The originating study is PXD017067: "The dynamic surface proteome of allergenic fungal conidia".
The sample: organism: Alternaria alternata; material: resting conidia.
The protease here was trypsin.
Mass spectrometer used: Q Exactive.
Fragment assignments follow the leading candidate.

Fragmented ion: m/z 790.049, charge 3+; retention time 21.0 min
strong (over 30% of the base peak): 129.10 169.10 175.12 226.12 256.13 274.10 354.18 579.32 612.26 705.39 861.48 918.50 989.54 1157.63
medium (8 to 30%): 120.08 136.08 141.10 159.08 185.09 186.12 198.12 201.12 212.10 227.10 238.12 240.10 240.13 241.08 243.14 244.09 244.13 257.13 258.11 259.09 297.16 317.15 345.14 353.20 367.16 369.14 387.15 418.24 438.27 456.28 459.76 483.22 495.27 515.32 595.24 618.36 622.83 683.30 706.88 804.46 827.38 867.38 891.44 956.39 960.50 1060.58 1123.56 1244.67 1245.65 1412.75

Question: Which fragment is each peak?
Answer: y1 +R 175.12 | y3 +KD 418.24 | y5 +SL 618.36 | y6 +S 705.39 | y6^2 353.20 | y7 +V 804.46 | y8 +G 861.48 | y9 +G 918.50 | y9^2 459.76 | y10 +A 989.54 | y10^2 495.27 | y11 +A 1060.58 | y12 +P 1157.63 | y12^2 579.32 | y13 +S 1244.67 | y13^2 622.83 | y15 +PA 1412.75 | y15^2 706.88 | b2 +TG 159.08 | b3 +D 274.10 | b4 +A 345.14 | y18-NH3^2 891.44 | a4 317.15 | int(AP-CO) 141.10 | int(AP) 169.10 | int(SP) 185.09 | int(PQ-CO) 198.12 | int(SL) 201.12 | int(PQ) 226.12 | int(EP) 227.10 | int(PAS-H2O) 238.12 | int(QE-H2O) 240.10 | int(PAA) 240.13 | int(EE-H2O) 241.08 | int(GDA) 244.09 | int(KD) 244.13 | int(PAS) 256.13 | int(QQ) 257.13 | int(QE) 258.11 | int(EE) 259.09 | int(APQ) 297.16 | int(PQQ) 354.18 | int(QEE) 387.15 | int(PQQE) 483.22 | int(PQQEE) 612.26

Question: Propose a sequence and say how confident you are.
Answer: {"TGDAPQQEEPASPAAGGVSSLKDR": "99%"}

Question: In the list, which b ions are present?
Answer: b2, b3 and b4.